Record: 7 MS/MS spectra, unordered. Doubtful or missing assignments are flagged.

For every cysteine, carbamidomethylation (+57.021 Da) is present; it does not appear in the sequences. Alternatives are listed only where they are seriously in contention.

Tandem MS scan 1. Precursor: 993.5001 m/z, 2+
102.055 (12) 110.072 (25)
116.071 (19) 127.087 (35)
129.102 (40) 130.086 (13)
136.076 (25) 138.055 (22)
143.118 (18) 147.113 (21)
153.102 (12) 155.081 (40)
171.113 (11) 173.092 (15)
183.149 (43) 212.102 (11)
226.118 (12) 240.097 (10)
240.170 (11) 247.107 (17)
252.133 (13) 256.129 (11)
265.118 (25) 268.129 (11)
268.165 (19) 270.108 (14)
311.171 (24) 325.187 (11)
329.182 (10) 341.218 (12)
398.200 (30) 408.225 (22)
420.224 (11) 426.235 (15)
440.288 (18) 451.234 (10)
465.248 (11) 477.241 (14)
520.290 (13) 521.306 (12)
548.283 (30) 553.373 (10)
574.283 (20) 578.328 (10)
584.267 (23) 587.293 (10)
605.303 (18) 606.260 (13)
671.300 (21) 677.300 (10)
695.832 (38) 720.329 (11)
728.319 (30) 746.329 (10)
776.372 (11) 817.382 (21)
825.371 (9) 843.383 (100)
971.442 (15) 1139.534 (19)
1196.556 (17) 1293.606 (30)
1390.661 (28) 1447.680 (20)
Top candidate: GLTGPIGPPGPAGAPGDKGESGP - firm
Taxon: Homo sapiens
Peak annotations:
102.055 (12) [imm(E)] 110.072 (25) [unassigned]
116.071 (19) [y1] 127.087 (35) [unassigned]
129.102 (40) [unassigned] 130.086 (13) [unassigned]
136.076 (25) [unassigned] 138.055 (22) [unassigned]
143.118 (18) [a2] 147.113 (21) [unassigned]
153.102 (12) [b2-H2O] 155.081 (40) [y2-H2O]
171.113 (11) [b2] 173.092 (15) [y2]
183.149 (43) [unassigned] 212.102 (11) [unassigned]
226.118 (12) [int. GPA] 240.097 (10) [unassigned]
240.170 (11) [unassigned] 247.107 (17) [unassigned]
252.133 (13) [int. GPP] 256.129 (11) [int. TGP]
265.118 (25) [unassigned] 268.129 (11) [unassigned]
268.165 (19) [int. GPI] 270.108 (14) [int. PGD]
311.171 (24) [b4-H2O] 325.187 (11) [int. GPIG]
329.182 (10) [b4] 341.218 (12) [unassigned]
398.200 (30) [int. PGDK] 408.225 (22) [b5-H2O]
420.224 (11) [int. PPGPA] 426.235 (15) [b5]
440.288 (18) [unassigned] 451.234 (10) [unassigned]
465.248 (11) [unassigned] 477.241 (14) [unassigned]
520.290 (13) [unassigned] 521.306 (12) [b6-H2O]
548.283 (30) [unassigned] 553.373 (10) [unassigned]
574.283 (20) [y6] 578.328 (10) [b7-H2O]
584.267 (23) [int. PGDKGE] 587.293 (10) [unassigned]
605.303 (18) [unassigned] 606.260 (13) [unassigned]
671.300 (21) [y7-H2O] 677.300 (10) [unassigned]
695.832 (38) [y16++] 720.329 (11) [unassigned]
728.319 (30) [y8-H2O] 746.329 (10) [y8]
776.372 (11) [unassigned] 817.382 (21) [unassigned]
825.371 (9) [y9-H2O] 843.383 (100) [y9]
971.442 (15) [y11] 1139.534 (19) [y13]
1196.556 (17) [y14] 1293.606 (30) [y15]
1390.661 (28) [y16] 1447.680 (20) [y17]

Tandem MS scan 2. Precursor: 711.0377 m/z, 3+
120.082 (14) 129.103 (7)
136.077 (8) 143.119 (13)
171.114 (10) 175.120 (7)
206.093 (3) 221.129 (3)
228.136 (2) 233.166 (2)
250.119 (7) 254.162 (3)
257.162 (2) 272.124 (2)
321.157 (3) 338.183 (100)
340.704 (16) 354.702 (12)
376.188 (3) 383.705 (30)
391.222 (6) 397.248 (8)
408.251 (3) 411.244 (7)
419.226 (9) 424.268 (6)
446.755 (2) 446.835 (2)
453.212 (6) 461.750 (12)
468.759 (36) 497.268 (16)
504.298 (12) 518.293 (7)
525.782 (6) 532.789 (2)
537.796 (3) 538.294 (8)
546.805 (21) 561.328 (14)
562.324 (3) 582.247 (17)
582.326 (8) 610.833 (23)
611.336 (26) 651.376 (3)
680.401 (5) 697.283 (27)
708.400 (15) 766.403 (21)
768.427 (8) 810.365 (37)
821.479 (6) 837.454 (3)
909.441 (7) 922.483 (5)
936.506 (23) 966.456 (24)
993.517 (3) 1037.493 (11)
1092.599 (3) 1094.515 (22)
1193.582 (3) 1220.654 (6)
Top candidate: (+42.01)-LAAKHFIDVGAGVIDEDYR - firm
Taxon: Homo sapiens
Peak annotations:
120.082 (14) [imm(F)] 129.103 (7) [unassigned]
136.077 (8) [imm(Y)] 143.119 (13) [unassigned]
171.114 (10) [unassigned] 175.120 (7) [y1]
206.093 (3) [unassigned] 221.129 (3) [unassigned]
228.136 (2) [int. VGA] 233.166 (2) [unassigned]
250.119 (7) [unassigned] 254.162 (3) [unassigned]
257.162 (2) [unassigned] 272.124 (2) [int. DVG]
321.157 (3) [y2-NH3] 338.183 (100) [y2]
340.704 (16) [unassigned] 354.702 (12) [unassigned]
376.188 (3) [int. FID] 383.705 (30) [unassigned]
391.222 (6) [unassigned] 397.248 (8) [unassigned]
408.251 (3) [unassigned] 411.244 (7) [unassigned]
419.226 (9) [unassigned] 424.268 (6) [unassigned]
446.755 (2) [unassigned] 446.835 (2) [unassigned]
453.212 (6) [y3] 461.750 (12) [unassigned]
468.759 (36) [unassigned] 497.268 (16) [unassigned]
504.298 (12) [unassigned] 518.293 (7) [unassigned]
525.782 (6) [unassigned] 532.789 (2) [unassigned]
537.796 (3) [unassigned] 538.294 (8) [unassigned]
546.805 (21) [unassigned] 561.328 (14) [unassigned]
562.324 (3) [unassigned] 582.247 (17) [unassigned]
582.326 (8) [unassigned] 610.833 (23) [unassigned]
611.336 (26) [unassigned] 651.376 (3) [unassigned]
680.401 (5) [unassigned] 697.283 (27) [y5]
708.400 (15) [unassigned] 766.403 (21) [unassigned]
768.427 (8) [unassigned] 810.365 (37) [y6]
821.479 (6) [unassigned] 837.454 (3) [unassigned]
909.441 (7) [y7] 922.483 (5) [unassigned]
936.506 (23) [unassigned] 966.456 (24) [y8]
993.517 (3) [unassigned] 1037.493 (11) [y9]
1092.599 (3) [unassigned] 1094.515 (22) [y10]
1193.582 (3) [y11] 1220.654 (6) [unassigned]

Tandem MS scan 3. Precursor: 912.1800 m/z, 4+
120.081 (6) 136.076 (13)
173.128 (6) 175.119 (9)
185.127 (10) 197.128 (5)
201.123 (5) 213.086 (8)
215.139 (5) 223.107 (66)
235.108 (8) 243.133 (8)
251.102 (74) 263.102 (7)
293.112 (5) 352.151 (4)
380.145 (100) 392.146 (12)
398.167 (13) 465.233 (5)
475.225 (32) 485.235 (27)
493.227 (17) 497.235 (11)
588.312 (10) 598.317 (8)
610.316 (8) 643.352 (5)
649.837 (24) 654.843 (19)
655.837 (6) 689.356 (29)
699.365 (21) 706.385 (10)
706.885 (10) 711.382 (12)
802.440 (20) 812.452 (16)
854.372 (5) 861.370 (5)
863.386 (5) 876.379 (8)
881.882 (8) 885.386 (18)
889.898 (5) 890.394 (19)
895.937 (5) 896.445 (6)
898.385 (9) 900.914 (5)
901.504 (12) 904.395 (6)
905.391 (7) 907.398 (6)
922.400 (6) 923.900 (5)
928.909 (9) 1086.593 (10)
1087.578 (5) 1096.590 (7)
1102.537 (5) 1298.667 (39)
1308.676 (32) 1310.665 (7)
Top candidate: (+43.01)-DFEQEMATAASSSSLEKSYELPDGQVITIGNER - tentative or DFEQEMATAASSSSLEK(+43.01)SYELPDGQVITIGNER - speculative
The site of the modification is ambiguous.
Peak annotations (top candidate):
120.081 (6) [imm(F)] 136.076 (13) [imm(Y)]
173.128 (6) [unassigned] 175.119 (9) [y1]
185.127 (10) [unassigned] 197.128 (5) [unassigned]
201.123 (5) [unassigned] 213.086 (8) [unassigned]
215.139 (5) [unassigned] 223.107 (66) [unassigned]
235.108 (8) [unassigned] 243.133 (8) [unassigned]
251.102 (74) [unassigned] 263.102 (7) [unassigned]
293.112 (5) [unassigned] 352.151 (4) [unassigned]
380.145 (100) [int. SYE] 392.146 (12) [unassigned]
398.167 (13) [int. PDGQ] 465.233 (5) [unassigned]
475.225 (32) [y4] 485.235 (27) [unassigned]
493.227 (17) [int. SYEL] 497.235 (11) [int. PDGQV]
588.312 (10) [y5] 598.317 (8) [unassigned]
610.316 (8) [int. PDGQVI] 643.352 (5) [unassigned]
649.837 (24) [y12++] 654.843 (19) [unassigned]
655.837 (6) [unassigned] 689.356 (29) [y6]
699.365 (21) [unassigned] 706.385 (10) [y13++]
706.885 (10) [y13++ isotope] 711.382 (12) [unassigned]
802.440 (20) [y7] 812.452 (16) [unassigned]
854.372 (5) [unassigned] 861.370 (5) [unassigned]
863.386 (5) [unassigned] 876.379 (8) [unassigned]
881.882 (8) [unassigned] 885.386 (18) [unassigned]
889.898 (5) [unassigned] 890.394 (19) [unassigned]
895.937 (5) [unassigned] 896.445 (6) [unassigned]
898.385 (9) [unassigned] 900.914 (5) [unassigned]
901.504 (12) [y8] 904.395 (6) [unassigned]
905.391 (7) [unassigned] 907.398 (6) [unassigned]
922.400 (6) [unassigned] 923.900 (5) [unassigned]
928.909 (9) [unassigned] 1086.593 (10) [y10]
1087.578 (5) [unassigned] 1096.590 (7) [unassigned]
1102.537 (5) [unassigned] 1298.667 (39) [y12]
1308.676 (32) [unassigned] 1310.665 (7) [unassigned]

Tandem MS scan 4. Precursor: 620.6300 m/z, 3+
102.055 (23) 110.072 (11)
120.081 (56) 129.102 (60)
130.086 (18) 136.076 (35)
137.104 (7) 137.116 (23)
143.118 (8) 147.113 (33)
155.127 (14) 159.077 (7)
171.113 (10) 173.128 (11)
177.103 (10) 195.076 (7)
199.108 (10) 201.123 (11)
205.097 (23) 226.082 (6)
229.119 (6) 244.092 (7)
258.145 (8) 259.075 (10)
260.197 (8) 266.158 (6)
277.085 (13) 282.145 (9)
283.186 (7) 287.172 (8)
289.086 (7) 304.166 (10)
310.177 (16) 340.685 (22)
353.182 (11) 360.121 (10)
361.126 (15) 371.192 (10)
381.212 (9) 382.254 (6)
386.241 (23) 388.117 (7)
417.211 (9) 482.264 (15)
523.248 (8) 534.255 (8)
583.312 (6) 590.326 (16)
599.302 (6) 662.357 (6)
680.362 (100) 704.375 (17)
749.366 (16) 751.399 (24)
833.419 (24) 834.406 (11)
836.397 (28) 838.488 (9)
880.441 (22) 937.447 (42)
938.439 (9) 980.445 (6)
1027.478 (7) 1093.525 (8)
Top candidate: KSAVGFNEM(+15.99)EAPTTAYK - good
Taxon: Homo sapiens
Peak annotations:
102.055 (23) [imm(E)] 110.072 (11) [unassigned]
120.081 (56) [imm(F)] 129.102 (60) [y1-H2O]
130.086 (18) [y1-NH3] 136.076 (35) [imm(Y)]
137.104 (7) [unassigned] 137.116 (23) [unassigned]
143.118 (8) [int. AV-CO] 147.113 (33) [y1]
155.127 (14) [unassigned] 159.077 (7) [int. SA]
171.113 (10) [int. AV] 173.128 (11) [unassigned]
177.103 (10) [int. GF-CO] 195.076 (7) [unassigned]
199.108 (10) [b2-NH3] 201.123 (11) [unassigned]
205.097 (23) [int. GF] 226.082 (6) [int. NE-H2O]
229.119 (6) [unassigned] 244.092 (7) [int. NE]
258.145 (8) [int. SAV] 259.075 (10) [int. EM(+15.99)-H2O]
260.197 (8) [unassigned] 266.158 (6) [unassigned]
277.085 (13) [int. EM(+15.99)] 282.145 (9) [unassigned]
283.186 (7) [unassigned] 287.172 (8) [b3]
289.086 (7) [unassigned] 304.166 (10) [int. VGF]
310.177 (16) [y2] 340.685 (22) [y6++]
353.182 (11) [unassigned] 360.121 (10) [unassigned]
361.126 (15) [unassigned] 371.192 (10) [int. APTT]
381.212 (9) [y3] 382.254 (6) [unassigned]
386.241 (23) [b4] 388.117 (7) [unassigned]
417.211 (9) [b8++] 482.264 (15) [y4]
523.248 (8) [unassigned] 534.255 (8) [int. PTTAY]
583.312 (6) [y5] 590.326 (16) [b6]
599.302 (6) [precursor-CH4SO+++] 662.357 (6) [y6-H2O]
680.362 (100) [y6] 704.375 (17) [b7]
749.366 (16) [unassigned] 751.399 (24) [y7]
833.419 (24) [b8] 834.406 (11) [unassigned]
836.397 (28) [unassigned] 838.488 (9) [unassigned]
880.441 (22) [y8] 937.447 (42) [unassigned]
938.439 (9) [unassigned] 980.445 (6) [b9]
1027.478 (7) [y9] 1093.525 (8) [unassigned]

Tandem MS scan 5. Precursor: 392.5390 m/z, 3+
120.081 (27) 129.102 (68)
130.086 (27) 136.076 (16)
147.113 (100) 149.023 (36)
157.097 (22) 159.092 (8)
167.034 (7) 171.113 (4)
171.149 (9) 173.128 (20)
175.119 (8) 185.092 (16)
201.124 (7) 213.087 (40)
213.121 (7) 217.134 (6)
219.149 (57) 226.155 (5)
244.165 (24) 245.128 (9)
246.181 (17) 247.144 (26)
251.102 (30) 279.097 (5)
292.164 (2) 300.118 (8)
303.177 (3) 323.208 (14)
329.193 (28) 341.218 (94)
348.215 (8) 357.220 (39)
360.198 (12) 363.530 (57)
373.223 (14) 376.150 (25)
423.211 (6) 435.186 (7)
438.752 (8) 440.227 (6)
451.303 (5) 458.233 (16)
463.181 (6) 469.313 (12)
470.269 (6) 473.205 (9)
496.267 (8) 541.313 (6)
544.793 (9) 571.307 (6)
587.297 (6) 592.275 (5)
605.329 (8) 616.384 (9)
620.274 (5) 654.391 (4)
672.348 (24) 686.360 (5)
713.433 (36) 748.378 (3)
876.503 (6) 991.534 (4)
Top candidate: SPDYPFKPPK - good
Taxon: Homo sapiens
Peak annotations:
120.081 (27) [imm(F)] 129.102 (68) [y1-H2O]
130.086 (27) [y1-NH3] 136.076 (16) [imm(Y)]
147.113 (100) [y1] 149.023 (36) [unassigned]
157.097 (22) [a2] 159.092 (8) [unassigned]
167.034 (7) [unassigned] 171.113 (4) [y3++]
171.149 (9) [unassigned] 173.128 (20) [unassigned]
175.119 (8) [unassigned] 185.092 (16) [b2]
201.124 (7) [unassigned] 213.087 (40) [int. PD]
213.121 (7) [unassigned] 217.134 (6) [int. PF-CO]
219.149 (57) [unassigned] 226.155 (5) [y2-H2O]
244.165 (24) [y2] 245.128 (9) [int. PF]
246.181 (17) [unassigned] 247.144 (26) [unassigned]
251.102 (30) [int. DY-CO] 279.097 (5) [int. DY]
292.164 (2) [unassigned] 300.118 (8) [b3]
303.177 (3) [unassigned] 323.208 (14) [y3-H2O]
329.193 (28) [unassigned] 341.218 (94) [y3]
348.215 (8) [unassigned] 357.220 (39) [y6++]
360.198 (12) [unassigned] 363.530 (57) [y9+++]
373.223 (14) [int. PFK] 376.150 (25) [int. PDY]
423.211 (6) [unassigned] 435.186 (7) [a4]
438.752 (8) [y7++] 440.227 (6) [unassigned]
451.303 (5) [y4-H2O] 458.233 (16) [unassigned]
463.181 (6) [b4] 469.313 (12) [y4]
470.269 (6) [unassigned] 473.205 (9) [int. PDYP]
496.267 (8) [y8++] 541.313 (6) [unassigned]
544.793 (9) [y9++] 571.307 (6) [unassigned]
587.297 (6) [unassigned] 592.275 (5) [unassigned]
605.329 (8) [unassigned] 616.384 (9) [y5]
620.274 (5) [int. PDYPF] 654.391 (4) [unassigned]
672.348 (24) [unassigned] 686.360 (5) [unassigned]
713.433 (36) [y6] 748.378 (3) [unassigned]
876.503 (6) [y7] 991.534 (4) [unassigned]

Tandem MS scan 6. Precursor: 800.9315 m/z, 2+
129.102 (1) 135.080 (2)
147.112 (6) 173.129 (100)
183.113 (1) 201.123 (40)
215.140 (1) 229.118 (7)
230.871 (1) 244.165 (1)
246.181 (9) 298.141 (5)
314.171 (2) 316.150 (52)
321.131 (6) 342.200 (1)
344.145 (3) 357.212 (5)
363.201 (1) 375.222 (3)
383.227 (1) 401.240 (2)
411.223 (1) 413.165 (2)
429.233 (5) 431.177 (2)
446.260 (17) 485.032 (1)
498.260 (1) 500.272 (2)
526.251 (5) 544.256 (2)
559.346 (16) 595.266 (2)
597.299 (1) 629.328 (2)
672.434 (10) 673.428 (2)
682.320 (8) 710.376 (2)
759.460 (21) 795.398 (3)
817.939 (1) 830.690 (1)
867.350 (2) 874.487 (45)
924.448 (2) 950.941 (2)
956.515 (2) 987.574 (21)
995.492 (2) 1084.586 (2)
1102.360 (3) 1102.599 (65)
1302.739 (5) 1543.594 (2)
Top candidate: N(+0.98)RNLDLDSIIAEVK - fair or NR(+0.98)NLDLDSIIAEVK - speculative or NRN(+0.98)LDLDSIIAEVK - speculative
The site of the modification is ambiguous.
Peak annotations (top candidate):
129.102 (1) [y1-H2O] 135.080 (2) [unassigned]
147.112 (6) [y1] 173.129 (100) [int. SI-CO]
183.113 (1) [int. SI-H2O] 201.123 (40) [int. SI]
215.140 (1) [unassigned] 229.118 (7) [int. LD]
230.871 (1) [unassigned] 244.165 (1) [unassigned]
246.181 (9) [y2] 298.141 (5) [int. LDS-H2O]
314.171 (2) [int. IAE] 316.150 (52) [int. LDS]
321.131 (6) [unassigned] 342.200 (1) [int. LDL]
344.145 (3) [int. DLD] 357.212 (5) [y3-H2O]
363.201 (1) [unassigned] 375.222 (3) [y3]
383.227 (1) [unassigned] 401.240 (2) [unassigned]
411.223 (1) [unassigned] 413.165 (2) [unassigned]
429.233 (5) [y4-NH3] 431.177 (2) [int. DLDS]
446.260 (17) [y4] 485.032 (1) [unassigned]
498.260 (1) [unassigned] 500.272 (2) [unassigned]
526.251 (5) [unassigned] 544.256 (2) [unassigned]
559.346 (16) [y5] 595.266 (2) [unassigned]
597.299 (1) [unassigned] 629.328 (2) [unassigned]
672.434 (10) [y6] 673.428 (2) [unassigned]
682.320 (8) [unassigned] 710.376 (2) [unassigned]
759.460 (21) [y7] 795.398 (3) [unassigned]
817.939 (1) [unassigned] 830.690 (1) [unassigned]
867.350 (2) [unassigned] 874.487 (45) [y8]
924.448 (2) [unassigned] 950.941 (2) [unassigned]
956.515 (2) [unassigned] 987.574 (21) [y9]
995.492 (2) [unassigned] 1084.586 (2) [y10-H2O]
1102.360 (3) [unassigned] 1102.599 (65) [y10]
1302.739 (5) [unassigned] 1543.594 (2) [unassigned]

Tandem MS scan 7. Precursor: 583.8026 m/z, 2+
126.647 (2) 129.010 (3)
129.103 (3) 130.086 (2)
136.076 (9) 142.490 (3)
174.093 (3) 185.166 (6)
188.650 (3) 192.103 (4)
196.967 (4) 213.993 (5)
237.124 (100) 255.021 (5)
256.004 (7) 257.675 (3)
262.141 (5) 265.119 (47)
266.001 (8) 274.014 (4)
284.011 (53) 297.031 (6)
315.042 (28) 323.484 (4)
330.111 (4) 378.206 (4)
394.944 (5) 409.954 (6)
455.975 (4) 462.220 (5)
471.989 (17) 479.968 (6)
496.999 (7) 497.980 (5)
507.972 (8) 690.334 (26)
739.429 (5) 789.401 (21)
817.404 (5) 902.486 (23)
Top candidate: TYLVLDEADK - fair or TYLVIDEADK - speculative
The I/L forms fit the peaks equally well.
Peak annotations (top candidate):
126.647 (2) [unassigned] 129.010 (3) [unassigned]
129.103 (3) [y1-H2O] 130.086 (2) [y1-NH3]
136.076 (9) [imm(Y)] 142.490 (3) [unassigned]
174.093 (3) [unassigned] 185.166 (6) [unassigned]
188.650 (3) [unassigned] 192.103 (4) [unassigned]
196.967 (4) [unassigned] 213.993 (5) [unassigned]
237.124 (100) [a2] 255.021 (5) [unassigned]
256.004 (7) [unassigned] 257.675 (3) [unassigned]
262.141 (5) [y2] 265.119 (47) [b2]
266.001 (8) [unassigned] 274.014 (4) [unassigned]
284.011 (53) [unassigned] 297.031 (6) [unassigned]
315.042 (28) [unassigned] 323.484 (4) [unassigned]
330.111 (4) [unassigned] 378.206 (4) [b3]
394.944 (5) [unassigned] 409.954 (6) [unassigned]
455.975 (4) [unassigned] 462.220 (5) [y4]
471.989 (17) [unassigned] 479.968 (6) [unassigned]
496.999 (7) [unassigned] 497.980 (5) [unassigned]
507.972 (8) [unassigned] 690.334 (26) [y6]
739.429 (5) [unassigned] 789.401 (21) [y7]
817.404 (5) [unassigned] 902.486 (23) [y8]

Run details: Species sampled: Homo sapiens. Fragmentation technique: HCD.